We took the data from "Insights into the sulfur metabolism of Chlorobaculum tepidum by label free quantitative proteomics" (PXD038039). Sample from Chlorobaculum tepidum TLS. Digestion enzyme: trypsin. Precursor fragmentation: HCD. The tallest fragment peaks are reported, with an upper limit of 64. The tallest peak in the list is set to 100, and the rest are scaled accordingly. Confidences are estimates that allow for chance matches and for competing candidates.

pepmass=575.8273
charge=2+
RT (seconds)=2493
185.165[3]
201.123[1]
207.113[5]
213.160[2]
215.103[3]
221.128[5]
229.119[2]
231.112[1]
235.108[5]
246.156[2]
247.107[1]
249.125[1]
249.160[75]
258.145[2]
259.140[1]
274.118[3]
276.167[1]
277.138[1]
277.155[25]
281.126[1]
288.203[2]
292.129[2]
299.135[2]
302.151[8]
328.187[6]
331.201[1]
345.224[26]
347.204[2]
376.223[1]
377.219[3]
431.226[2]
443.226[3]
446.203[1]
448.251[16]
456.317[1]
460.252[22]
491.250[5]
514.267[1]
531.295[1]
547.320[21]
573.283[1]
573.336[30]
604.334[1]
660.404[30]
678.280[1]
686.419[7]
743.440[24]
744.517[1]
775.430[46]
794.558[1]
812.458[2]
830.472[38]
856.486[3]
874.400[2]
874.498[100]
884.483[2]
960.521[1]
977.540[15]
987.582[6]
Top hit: YIVDLVTATR (99%)
Mods: none
Elemental formula: C52H87N13O16
Precursor mass error: +0.6 ppm
Matched intensity: 61%
Cleavages seen: 8 of 9
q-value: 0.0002
Observed mass: 1149.640 Da
Fragment matches:
874.498	y8+
249.160	a2+
775.430	y7+
660.404	y6+
277.155	b2+
547.320	y5+
448.251	y4+
328.187	internal IVD
987.582	y9+
491.250	b4+
215.103	internal VD
185.165	internal IV-CO
856.486	y8-H2O+
347.204	y3+
431.226	y4-NH3+
229.119	internal DL
213.160	internal IV
276.167	y2+
201.123	internal VT
376.223	b3+
259.140	b2-H2O+
604.334	b5+